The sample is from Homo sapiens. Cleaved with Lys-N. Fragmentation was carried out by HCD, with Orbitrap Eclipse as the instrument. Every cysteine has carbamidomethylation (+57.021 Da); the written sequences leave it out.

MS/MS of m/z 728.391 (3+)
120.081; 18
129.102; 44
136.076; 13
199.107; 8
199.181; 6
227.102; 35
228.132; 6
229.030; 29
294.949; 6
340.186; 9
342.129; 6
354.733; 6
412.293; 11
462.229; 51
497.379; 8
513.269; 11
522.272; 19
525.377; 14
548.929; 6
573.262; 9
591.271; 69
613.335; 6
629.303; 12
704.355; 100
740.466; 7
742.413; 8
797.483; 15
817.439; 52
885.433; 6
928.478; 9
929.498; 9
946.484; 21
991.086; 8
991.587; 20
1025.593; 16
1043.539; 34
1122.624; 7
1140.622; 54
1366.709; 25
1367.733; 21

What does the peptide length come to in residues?
Length: 21 residues.

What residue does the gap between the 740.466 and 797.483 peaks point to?
gap=57.017; residue=glycine (G); residue mass=57.021

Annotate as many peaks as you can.
704.355 (y(6)) | 591.271 (y(5)) | 1140.622 (b(12)) | 817.439 (y(7)) | 462.229 (y(4)) | 227.102 (internal-PE) | 1043.539 (y(9)) | 1366.709 (b(14)) | 946.484 (y(8)) | 522.272 (y(9)++) | 1025.593 (b(11)) | 797.483 (b(9)) | 525.377 (b(5)) | 513.269 (y(9)-H2O++) | 412.293 (b(4)) | 340.186 (internal-PEI) | 573.262 (y(5)-H2O) | 928.478 (y(8)-H2O) | 199.107 (internal-PE-CO) | 497.379 (a(5)) | 740.466 (b(8)) | 1122.624 (b(12)-H2O) | 228.132 (internal-IGG) | 342.129 (internal-DPE)

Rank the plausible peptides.
KIGIIGGTGLDDPEILEGRTE
Assignment confidence: 0.99
Close rivals: none close

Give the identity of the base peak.
Peak m/z 704.355 -> y(6): the last 6 residues (LEGRTE), charge 1+.

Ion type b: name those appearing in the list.
b4, b5, b8, b9, b11, b12 and b14.

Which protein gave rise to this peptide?
S-methyl-5'-thioadenosine phosphorylase (MTAP, Q13126), residues 11 to 31.